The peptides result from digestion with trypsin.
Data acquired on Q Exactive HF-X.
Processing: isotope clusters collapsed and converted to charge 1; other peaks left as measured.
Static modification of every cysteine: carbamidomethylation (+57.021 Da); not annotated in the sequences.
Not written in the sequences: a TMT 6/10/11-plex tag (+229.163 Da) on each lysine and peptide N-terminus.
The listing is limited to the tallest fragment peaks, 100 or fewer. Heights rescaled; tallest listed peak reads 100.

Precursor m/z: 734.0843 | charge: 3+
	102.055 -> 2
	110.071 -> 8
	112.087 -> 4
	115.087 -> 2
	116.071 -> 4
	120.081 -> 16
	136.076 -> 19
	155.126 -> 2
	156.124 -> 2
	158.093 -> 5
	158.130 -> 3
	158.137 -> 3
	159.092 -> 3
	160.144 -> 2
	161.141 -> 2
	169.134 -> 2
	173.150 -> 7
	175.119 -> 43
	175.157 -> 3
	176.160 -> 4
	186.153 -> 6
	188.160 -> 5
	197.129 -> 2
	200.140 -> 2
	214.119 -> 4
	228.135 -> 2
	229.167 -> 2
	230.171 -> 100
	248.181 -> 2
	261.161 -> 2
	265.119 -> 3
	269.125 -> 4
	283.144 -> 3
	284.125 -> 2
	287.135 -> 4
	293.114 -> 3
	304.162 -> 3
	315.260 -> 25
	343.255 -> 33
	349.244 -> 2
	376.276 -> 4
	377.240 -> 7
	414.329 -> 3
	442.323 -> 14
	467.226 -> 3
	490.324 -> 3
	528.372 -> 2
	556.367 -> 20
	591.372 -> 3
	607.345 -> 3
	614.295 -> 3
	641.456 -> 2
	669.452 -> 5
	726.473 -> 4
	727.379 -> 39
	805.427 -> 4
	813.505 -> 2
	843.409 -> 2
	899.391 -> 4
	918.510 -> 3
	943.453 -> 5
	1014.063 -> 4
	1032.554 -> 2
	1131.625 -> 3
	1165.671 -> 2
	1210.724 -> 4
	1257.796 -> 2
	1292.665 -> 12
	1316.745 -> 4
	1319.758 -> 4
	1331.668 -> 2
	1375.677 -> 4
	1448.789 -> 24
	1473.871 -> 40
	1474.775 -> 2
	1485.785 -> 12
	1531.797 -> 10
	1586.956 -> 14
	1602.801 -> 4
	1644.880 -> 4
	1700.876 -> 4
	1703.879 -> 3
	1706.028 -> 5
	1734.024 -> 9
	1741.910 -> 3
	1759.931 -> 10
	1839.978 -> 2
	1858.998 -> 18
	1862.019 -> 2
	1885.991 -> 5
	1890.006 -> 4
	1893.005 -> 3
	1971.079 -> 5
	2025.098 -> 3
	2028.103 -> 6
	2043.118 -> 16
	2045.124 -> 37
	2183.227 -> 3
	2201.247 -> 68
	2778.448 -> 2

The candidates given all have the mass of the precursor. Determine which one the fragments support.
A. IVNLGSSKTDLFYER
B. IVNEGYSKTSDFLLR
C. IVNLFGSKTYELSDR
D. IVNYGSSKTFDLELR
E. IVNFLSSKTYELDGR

The answer is A. Counting the matched b and y ions gives 19 for A, 5 for B, 7 for C, 5 for D and 5 for E.

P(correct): 99%
Peak annotations:
* 175.119 = y1
* 304.162 = y2
* 467.226 = y3
* 614.295 = y4
* 727.379 = y5
* 943.453 = y7
* 1474.775 = y10
* 1531.797 = y11
* 1644.880 = y12
* 343.255 = b1
* 442.323 = b2
* 556.367 = b3
* 669.452 = b4
* 726.473 = b5
* 813.505 = b6
* 1257.796 = b8
* 1473.871 = b10
* 1586.956 = b11
* 1734.024 = b12
* 158.093 = y1-NH3
* 287.135 = y2-NH3
* 1741.910 = y13-NH3
* 1839.978 = y14-H2O
* 315.260 = a1
* 414.329 = a2
* 528.372 = a3
* 641.456 = a4
* 1706.028 = a12
* 102.055 = Imm-E
* 112.087 = Imm-R-NH3
* 120.081 = Imm-F
* 136.076 = Imm-Y
* 230.171 = cleaved tag